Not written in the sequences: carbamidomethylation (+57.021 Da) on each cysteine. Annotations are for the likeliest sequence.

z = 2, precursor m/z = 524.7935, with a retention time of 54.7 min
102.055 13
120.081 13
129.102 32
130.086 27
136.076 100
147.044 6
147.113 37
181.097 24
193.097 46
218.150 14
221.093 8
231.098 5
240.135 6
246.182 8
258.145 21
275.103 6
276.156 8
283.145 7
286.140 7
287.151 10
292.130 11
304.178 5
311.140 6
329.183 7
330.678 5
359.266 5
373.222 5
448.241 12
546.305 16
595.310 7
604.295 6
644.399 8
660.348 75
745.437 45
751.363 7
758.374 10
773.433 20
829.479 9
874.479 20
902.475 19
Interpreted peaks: immonium E (102.06), immonium F (120.08), y1-H2O (129.10), y1-NH3 (130.09), y1 (147.11), y2-H2O (258.15), y2 (276.16), b2-NH3 (287.15), b2 (304.18), b5^2 (330.68), b4 (546.31), b5 (660.35), a6 (745.44), b6 (773.43), a7 (874.48), b7 (902.48)
First choice: FRIENIEK
Probability: 99%
Precursor mass error: +1.1 ppm | Share of listed intensity explained: 53% | Bonds covered: 5 of 7 | Protein's organism: Fusobacterium nucleatum | Measured neutral mass: 1047.572 Da | Stretches of unproven order: F1-R2, I3-E4

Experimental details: Sample: Fusobacterium nucleatum subsp. nucleatum ATCC 23726. Digestion: trypsin. Tandem mass spectra were obtained on Orbitrap Fusion by means of HCD fragmentation.